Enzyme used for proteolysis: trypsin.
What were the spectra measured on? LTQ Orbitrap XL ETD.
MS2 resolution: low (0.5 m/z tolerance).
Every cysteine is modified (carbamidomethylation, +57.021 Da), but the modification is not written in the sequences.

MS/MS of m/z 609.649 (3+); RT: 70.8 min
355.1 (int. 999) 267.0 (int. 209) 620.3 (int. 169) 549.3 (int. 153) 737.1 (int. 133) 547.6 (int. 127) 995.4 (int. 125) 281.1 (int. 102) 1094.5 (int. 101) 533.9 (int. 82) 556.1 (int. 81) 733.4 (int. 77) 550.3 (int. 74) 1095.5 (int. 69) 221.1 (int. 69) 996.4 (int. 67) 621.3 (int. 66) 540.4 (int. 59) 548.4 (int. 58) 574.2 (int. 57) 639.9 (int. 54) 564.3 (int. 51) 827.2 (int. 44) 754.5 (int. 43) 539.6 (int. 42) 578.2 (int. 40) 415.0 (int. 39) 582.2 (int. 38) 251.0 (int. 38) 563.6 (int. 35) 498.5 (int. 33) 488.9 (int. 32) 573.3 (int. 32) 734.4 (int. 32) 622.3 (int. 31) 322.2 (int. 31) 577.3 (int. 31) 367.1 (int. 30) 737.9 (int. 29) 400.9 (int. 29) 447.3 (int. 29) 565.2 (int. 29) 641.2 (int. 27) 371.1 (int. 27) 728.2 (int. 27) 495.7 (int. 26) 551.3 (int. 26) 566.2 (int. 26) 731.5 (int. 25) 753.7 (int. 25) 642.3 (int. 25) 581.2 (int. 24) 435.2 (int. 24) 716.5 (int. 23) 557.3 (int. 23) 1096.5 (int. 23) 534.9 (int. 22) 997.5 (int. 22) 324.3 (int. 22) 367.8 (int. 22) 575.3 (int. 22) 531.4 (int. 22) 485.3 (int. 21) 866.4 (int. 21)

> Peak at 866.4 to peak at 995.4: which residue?
Gap of 129.0 observed, consistent with residue mass 129.0 for glutamate (E).

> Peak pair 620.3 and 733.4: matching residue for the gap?
Spacing 113.1 -> leucine or isoleucine (L/I), residue mass 113.1.

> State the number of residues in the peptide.
17 residues in total.

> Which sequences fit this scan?
SGPLPADVEEVIANIM[+15.9949]R, probability 0.99

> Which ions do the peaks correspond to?
y2+ 322.2, b4+ 355.1, y3+ 435.2, b11++ 547.6, y4+ 549.3, y4+ iso1 550.3, y5+ 620.3, y5+ iso1 621.3, y6+ 733.4, y6+ iso1 734.4, y13++ 737.1, b9+ 866.4, b10+ 995.4, b10+ iso1 996.4, b11+ 1094.5, b11+ iso1 1095.5

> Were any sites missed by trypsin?
None present.

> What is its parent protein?
High mobility group protein (TCDM_04259, V5B1M8), residues 7 to 23.

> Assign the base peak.
m/z 355.1 is labelled b4+, which refers to the first 4 residues (SGPL), charge 1+.